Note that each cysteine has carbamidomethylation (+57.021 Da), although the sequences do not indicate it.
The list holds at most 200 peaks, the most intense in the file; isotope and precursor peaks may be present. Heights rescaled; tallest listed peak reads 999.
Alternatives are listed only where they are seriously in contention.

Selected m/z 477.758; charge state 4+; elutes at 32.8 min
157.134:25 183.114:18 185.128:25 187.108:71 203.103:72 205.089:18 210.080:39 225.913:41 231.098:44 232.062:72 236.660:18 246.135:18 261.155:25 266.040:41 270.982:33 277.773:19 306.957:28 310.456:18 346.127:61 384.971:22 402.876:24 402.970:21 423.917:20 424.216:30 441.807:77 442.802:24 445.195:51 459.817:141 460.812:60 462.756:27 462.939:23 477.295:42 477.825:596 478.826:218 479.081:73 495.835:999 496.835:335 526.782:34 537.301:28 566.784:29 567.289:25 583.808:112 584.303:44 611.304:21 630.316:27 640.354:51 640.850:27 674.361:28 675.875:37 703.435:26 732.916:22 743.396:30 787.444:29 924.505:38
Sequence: TEDVLALNGAHLHLYNK
Certainty: almost certain, 99%
Mods: none
Elemental formula: C85H134N24O26
Calculated monoisotopic mass: 1906.9901 Da
Matched intensity: 18%
Backbone bonds with an ion: 13 of 16
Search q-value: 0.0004
Order not shown by the fragments: T1-E2, G9-A10, N16-K17
Peak identities: y2 +NK = 261.155, y3 +Y = 424.216, y4 +L = 537.301, y5 +H = 674.361, y6 +L = 787.444, y7 +H = 924.505, y7^2+ = 462.756, y9^2+ +GA = 526.782, y10^2+ +N = 583.808, y11^2+ +L = 640.354, y12^2+ +A = 675.875, b2 +TE = 231.098, b3 +D = 346.127, b4 +V = 445.195, b6-18 = 611.304, a2 = 203.103, y11^2+ M+1 = 640.850

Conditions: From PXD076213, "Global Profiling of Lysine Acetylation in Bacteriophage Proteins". Peptides were generated by digestion with trypsin. Fragmentation: HCD; instrument: Q Exactive HF.